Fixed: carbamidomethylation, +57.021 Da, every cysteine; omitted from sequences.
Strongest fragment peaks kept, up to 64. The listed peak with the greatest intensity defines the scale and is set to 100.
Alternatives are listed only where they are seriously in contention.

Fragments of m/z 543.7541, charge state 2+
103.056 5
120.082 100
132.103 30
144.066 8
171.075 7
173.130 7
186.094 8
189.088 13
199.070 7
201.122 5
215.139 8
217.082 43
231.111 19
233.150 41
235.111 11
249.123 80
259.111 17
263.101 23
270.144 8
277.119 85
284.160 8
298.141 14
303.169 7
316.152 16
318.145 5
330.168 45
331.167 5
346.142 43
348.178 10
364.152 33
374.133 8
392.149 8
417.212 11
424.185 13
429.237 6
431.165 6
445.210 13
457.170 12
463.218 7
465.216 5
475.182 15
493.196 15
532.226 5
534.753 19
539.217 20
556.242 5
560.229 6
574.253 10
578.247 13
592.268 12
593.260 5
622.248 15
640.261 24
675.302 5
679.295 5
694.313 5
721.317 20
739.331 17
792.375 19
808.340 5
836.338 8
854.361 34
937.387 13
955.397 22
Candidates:
#1 FEFDTVDTL (confident, 99%)
Precursor mass error: +1.8 ppm; Stretches of unproven order: F1-E2
Fragment matches: imm. F at 120.082 | y(1) at 132.103 | int. DT-CO at 189.088 | int. DT-H2O at 199.070 | y(2)-H2O at 215.139 | int. DT at 217.082 | y(2) at 233.150 | int. FD-CO at 235.111 | a(2) at 249.123 | b(2)-H2O at 259.111 | int. FD at 263.101 | b(2) at 277.119 | int. DTV-H2O at 298.141 | int. DTV at 316.152 | y(3)-H2O at 330.168 | int. FDT-H2O at 346.142 | y(3) at 348.178 | int. FDT at 364.152 | int. EFD-H2O at 374.133 | int. EFD at 392.149 | b(3) at 424.185 | y(4)-H2O at 429.237 | int. FDTV at 463.218 | int. EFDT at 493.196 | prec-H2O^2+ at 534.753 | b(4) at 539.217 | b(5)-H2O at 622.248 | b(5) at 640.261 | b(6)-H2O at 721.317 | b(6) at 739.331 | y(7)-H2O at 792.375 | b(7)-H2O at 836.338 | b(7) at 854.361 | b(8)-H2O at 937.387 | b(8) at 955.397

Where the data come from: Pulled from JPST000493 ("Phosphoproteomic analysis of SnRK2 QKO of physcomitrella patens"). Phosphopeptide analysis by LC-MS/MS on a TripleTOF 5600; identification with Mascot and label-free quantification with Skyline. Sample details: organism: Physcomitrella patens. Cleaved with trypsin. Source instrument: TripleTOF 5600.